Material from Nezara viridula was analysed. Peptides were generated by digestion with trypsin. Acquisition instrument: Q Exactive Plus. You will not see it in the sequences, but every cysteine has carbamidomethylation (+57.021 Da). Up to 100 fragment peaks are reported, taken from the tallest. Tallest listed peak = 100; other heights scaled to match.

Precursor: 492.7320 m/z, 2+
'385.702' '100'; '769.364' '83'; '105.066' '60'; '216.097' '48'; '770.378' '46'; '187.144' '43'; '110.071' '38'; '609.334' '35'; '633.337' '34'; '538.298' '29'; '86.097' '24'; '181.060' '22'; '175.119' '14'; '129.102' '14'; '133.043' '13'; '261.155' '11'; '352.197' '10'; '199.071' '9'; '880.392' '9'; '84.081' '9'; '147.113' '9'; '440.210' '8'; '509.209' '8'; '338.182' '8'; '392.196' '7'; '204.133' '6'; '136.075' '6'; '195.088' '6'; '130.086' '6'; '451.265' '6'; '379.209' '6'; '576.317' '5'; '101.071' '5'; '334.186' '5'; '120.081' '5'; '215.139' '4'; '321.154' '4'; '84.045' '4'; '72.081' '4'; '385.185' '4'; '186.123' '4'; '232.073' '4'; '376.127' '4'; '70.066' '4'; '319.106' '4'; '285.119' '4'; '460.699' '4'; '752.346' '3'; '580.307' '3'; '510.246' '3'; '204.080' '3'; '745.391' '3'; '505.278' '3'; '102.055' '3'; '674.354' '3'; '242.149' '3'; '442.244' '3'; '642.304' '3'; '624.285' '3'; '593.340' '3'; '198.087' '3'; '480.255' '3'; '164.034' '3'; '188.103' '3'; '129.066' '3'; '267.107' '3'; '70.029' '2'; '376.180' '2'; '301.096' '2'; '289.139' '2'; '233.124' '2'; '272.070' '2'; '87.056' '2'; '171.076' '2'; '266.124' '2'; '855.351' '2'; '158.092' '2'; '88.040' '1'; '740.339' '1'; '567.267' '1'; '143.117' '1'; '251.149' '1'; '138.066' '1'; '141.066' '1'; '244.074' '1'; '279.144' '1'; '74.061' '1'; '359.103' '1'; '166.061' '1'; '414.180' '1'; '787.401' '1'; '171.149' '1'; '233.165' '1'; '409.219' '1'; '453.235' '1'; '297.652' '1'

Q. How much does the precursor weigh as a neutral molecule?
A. M = (m/z − 1.00728) × 2 = 983.449 Da.

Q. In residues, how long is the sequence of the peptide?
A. Its length is 8 residues.

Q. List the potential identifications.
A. SQCASLYR
Posterior probability: 0.99

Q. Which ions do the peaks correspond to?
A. 175.119: y1 +R, 338.182: y2 +Y, 451.265: y3 +L, 538.298: y4 +S, 609.334: y5 +A, 769.364: y6 +C, 385.185: y6++, 216.097: b2 +SQ, 376.127: b3 +C, 158.092: y1-NH3, 321.154: y2-NH3, 376.180: y6-H2O++, 880.392: y7-NH3, 440.210: y7-H2O++, 198.087: b2-H2O, 199.071: b2-NH3, 359.103: b3-NH3, 188.103: a2, 301.096: int. CAS-H2O, 319.106: int. CAS, 84.045: imm(Q-NH3), 86.097: imm(L/I), 101.071: imm(Q), 133.043: imm(C(cam)), 136.075: imm(Y)

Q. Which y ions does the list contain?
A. y1, y2, y3, y4, y5 and y6.

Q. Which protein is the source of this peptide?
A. Peptidase S1 domain-containing protein (NEZAVI_LOCUS7590, A0A9P0H925), residues 282 to 289.

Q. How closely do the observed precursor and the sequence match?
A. Against the calculated m/z of 492.7320, the error is 0.0 ppm.